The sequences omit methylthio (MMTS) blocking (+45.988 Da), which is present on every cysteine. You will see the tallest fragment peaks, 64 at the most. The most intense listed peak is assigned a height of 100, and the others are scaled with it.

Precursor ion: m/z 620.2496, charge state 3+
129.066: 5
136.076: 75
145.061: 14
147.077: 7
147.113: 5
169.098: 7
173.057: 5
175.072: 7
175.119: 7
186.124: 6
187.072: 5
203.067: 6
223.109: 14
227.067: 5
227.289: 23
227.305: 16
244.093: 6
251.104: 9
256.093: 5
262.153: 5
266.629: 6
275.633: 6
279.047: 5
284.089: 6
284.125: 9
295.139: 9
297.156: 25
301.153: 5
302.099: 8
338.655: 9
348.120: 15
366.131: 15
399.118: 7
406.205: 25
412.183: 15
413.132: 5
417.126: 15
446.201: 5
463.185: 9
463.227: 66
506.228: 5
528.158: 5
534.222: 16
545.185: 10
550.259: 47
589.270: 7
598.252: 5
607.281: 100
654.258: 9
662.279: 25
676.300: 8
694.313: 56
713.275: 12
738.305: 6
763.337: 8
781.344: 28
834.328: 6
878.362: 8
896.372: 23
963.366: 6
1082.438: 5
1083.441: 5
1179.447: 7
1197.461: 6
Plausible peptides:
#1 YSDPAQN(deam)GEDSSGSGGSSR (98%)
Intensity explained: 88%
Observed mass: 1857.727 Da
Fragment matches: 136.08 [immonium Y]; 145.06 [int. SG]; 147.08 [int. SS-CO]; 169.10 [int. PA]; 173.06 [int. N(deam)G]; 175.07 [int. SS]; 175.12 [y1]; 187.07 [int. GE]; 203.07 [int. SD]; 223.11 [a2]; 244.09 [int. QN(deam)]; 251.10 [b2]; 262.15 [y2]; 266.63 [y6-H2O++]; 275.63 [y6++]; 284.09 [int. N(deam)GE-H2O]; 284.13 [int. DPA]; 295.14 [y7-H2O++]; 297.16 [int. PAQ]; 302.10 [int. N(deam)GE]; 338.66 [y8-H2O++]; 348.12 [b3-H2O]; 366.13 [b3]; 406.21 [y4]; 412.18 [int. DPAQ]; 417.13 [int. N(deam)GED]; 446.20 [y5-NH3]; 463.19 [b4]; 463.23 [y5]; 506.23 [a5]; 534.22 [b5]; 550.26 [y6]; 589.27 [y7-H2O]; 598.25 [int. PAQN(deam)GE]; 607.28 [y7]; 654.26 [y14-H2O++]; 662.28 [b6]; 676.30 [y8-H2O]; 694.31 [y8]; 738.31 [y16-H2O++]; 763.34 [y9-H2O]; 781.34 [y9]; 834.33 [b8]; 878.36 [y10-H2O]; 896.37 [y10]; 963.37 [b9]; 1082.44 [y12]; 1083.44 [y12 isotope]; 1179.45 [y13-H2O]; 1197.46 [y13]

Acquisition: The sample derives from Arabidopsis thaliana. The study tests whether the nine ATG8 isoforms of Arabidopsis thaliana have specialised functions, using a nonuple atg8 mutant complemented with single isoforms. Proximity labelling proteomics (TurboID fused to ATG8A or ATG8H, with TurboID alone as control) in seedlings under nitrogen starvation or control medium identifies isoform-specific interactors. Recorded for this sample: strain: Col-0; material: seedlings, 7-day-old; extract: streptavidin pull-down of biotinylated proteins, on-bead trypsin digest. Digestion protease: trypsin. Acquired on Orbitrap Exploris 480 with HCD.